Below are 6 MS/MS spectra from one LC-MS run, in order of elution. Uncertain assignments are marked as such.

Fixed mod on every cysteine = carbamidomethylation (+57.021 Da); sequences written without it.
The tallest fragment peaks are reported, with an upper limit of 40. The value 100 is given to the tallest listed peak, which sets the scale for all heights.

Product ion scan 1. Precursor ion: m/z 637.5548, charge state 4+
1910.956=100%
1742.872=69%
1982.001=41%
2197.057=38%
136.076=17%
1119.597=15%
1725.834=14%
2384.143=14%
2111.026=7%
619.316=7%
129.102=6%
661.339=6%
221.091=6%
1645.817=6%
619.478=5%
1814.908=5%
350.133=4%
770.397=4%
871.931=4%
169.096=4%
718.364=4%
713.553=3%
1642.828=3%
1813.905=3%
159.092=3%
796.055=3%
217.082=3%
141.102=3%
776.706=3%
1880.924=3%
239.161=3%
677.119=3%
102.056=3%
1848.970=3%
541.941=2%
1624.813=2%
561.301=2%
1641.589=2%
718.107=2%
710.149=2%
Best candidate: YGESEAPAPPGPGTRWPYRSRDT
Est. probability: 90%
Fragment assignments: y1-H2O = 102.06 | Imm-Y = 136.08 | int(AP-CO) = 141.10 | Imm-W = 159.09 | int(AP) = 169.10 | y2-H2O = 217.08 | b2 = 221.09 | b3 = 350.13 | y18 3+ = 661.34 | y15 2+ = 871.93 | y14 = 1645.82 | y15-NH3 = 1725.83 | y15 = 1742.87 | y16 = 1813.91 | y16 isotope = 1814.91 | y17 = 1910.96 | y18 = 1982.00 | y19 = 2111.03 | y22 = 2384.14

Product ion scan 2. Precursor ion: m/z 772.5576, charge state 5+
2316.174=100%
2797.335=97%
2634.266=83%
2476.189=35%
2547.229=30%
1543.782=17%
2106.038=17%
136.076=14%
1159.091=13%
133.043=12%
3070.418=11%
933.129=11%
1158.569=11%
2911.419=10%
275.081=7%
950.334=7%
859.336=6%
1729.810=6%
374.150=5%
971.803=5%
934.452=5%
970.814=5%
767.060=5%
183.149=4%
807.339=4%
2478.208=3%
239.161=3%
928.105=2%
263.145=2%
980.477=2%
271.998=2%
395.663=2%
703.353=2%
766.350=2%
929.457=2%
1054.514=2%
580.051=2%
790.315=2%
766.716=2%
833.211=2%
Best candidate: unidentified

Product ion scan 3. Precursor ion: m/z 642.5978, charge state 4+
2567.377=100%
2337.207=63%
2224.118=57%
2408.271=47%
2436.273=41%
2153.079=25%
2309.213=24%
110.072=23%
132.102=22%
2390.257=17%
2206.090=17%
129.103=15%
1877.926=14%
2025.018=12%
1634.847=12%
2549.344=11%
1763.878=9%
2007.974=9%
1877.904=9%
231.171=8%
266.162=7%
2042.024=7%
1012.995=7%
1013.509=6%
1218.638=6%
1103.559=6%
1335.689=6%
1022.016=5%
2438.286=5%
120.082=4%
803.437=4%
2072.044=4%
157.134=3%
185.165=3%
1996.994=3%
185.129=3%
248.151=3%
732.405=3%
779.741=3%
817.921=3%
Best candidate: HKSEVAHRFKDLGEENFKALVL
Est. probability: 90%
Fragment assignments: Imm-H = 110.07 | Imm-F = 120.08 | y1 = 132.10 | int(AL-CO) = 157.13 | int(AL) = 185.13 | y2 = 231.17 | b2-H2O = 248.15 | b2 = 266.16 | b20 3+ = 779.74 | y14-NH3 2+ = 803.44 | b14 2+ = 817.92 | b17 2+ = 1013.00 | b19-H2O 2+ = 1103.56 | b21 2+ = 1218.64 | b11 = 1335.69 | b14 = 1634.85 | b15 = 1763.88 | b16 = 1877.93 | a17 = 1996.99 | b17-NH3 = 2007.97 | b17 = 2025.02 | b18 = 2153.08 | b19-H2O = 2206.09 | b19 = 2224.12 | a20 = 2309.21 | b20 = 2337.21 | a21 = 2408.27 | b21 = 2436.27 | p = 2567.38

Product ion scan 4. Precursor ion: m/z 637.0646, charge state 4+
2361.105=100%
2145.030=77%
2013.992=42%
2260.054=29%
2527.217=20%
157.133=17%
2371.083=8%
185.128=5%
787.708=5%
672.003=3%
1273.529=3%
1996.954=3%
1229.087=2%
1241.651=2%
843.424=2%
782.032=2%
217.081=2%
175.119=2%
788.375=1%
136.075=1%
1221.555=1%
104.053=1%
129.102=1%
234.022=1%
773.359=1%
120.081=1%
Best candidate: ALTDMPQMRMELERPGGNEITR
Est. probability: 90%
Fragment assignments: Imm-M = 104.05 | a2 = 157.13 | y1 = 175.12 | b2 = 185.13 | int(TD) = 217.08 | y17 3+ = 672.00 | y20 3+ = 787.71 | y8 = 843.42 | y21-NH3 2+ = 1229.09 | y11 = 1241.65 | y17-NH3 = 1996.95 | y17 = 2013.99 | y18 = 2145.03 | y19 = 2260.05 | y20 = 2361.11

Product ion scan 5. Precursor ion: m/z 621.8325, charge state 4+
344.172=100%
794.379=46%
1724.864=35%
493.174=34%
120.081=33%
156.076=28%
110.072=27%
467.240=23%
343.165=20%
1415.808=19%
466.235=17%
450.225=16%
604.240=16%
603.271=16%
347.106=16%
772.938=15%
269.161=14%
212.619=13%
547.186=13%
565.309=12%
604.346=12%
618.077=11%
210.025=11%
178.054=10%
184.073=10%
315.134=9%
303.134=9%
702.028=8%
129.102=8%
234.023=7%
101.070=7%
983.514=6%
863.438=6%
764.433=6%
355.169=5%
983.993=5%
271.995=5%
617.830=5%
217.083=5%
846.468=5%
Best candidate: [Gln->pyro-Glu]-QRSPLNDFQVLRGTELQHLLH
Est. probability: 90%
Fragment assignments: Imm-Q = 101.07 | Imm-H = 110.07 | Imm-F = 120.08 | y1 = 156.08 | y2 = 269.16 | b3 = 355.17 | b5 = 565.31 | b7 = 794.38 | b17 2+ = 983.51 | y12 = 1415.81 | b15 = 1724.86

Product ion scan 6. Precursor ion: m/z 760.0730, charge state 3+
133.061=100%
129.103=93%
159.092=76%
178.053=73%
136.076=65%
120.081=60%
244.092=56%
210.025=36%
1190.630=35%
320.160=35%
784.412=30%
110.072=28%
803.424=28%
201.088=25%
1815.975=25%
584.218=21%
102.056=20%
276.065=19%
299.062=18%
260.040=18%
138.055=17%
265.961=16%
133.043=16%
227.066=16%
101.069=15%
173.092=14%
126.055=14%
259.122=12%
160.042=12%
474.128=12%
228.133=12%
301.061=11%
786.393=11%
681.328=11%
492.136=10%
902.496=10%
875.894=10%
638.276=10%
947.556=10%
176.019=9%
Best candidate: GVYVKVTSIQDWVQKTIAEN
Est. probability: 90%
Fragment assignments: Imm-Q = 101.07 | Imm-E = 102.06 | a2 = 129.10 | y1 = 133.06 | Imm-Y = 136.08 | Imm-W = 159.09 | int(AE-CO) = 173.09 | int(AE) = 201.09 | int(VQ) = 228.13 | y2-H2O = 244.09 | b3 = 320.16 | y7-NH3 = 786.39 | y7 = 803.42 | y8 = 902.50 | b9 = 947.56 | b11 = 1190.63 | b16-NH3 = 1815.98

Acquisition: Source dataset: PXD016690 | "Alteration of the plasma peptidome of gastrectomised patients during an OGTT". Sample species: Homo sapiens. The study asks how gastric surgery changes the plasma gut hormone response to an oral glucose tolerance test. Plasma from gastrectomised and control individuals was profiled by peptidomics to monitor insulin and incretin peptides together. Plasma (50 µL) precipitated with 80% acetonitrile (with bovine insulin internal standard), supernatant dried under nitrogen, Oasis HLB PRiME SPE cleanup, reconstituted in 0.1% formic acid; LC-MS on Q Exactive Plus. The sample: material: blood plasma; extract: acetonitrile precipitation and HLB solid-phase extraction (peptides). There was no protease digestion in this experiment.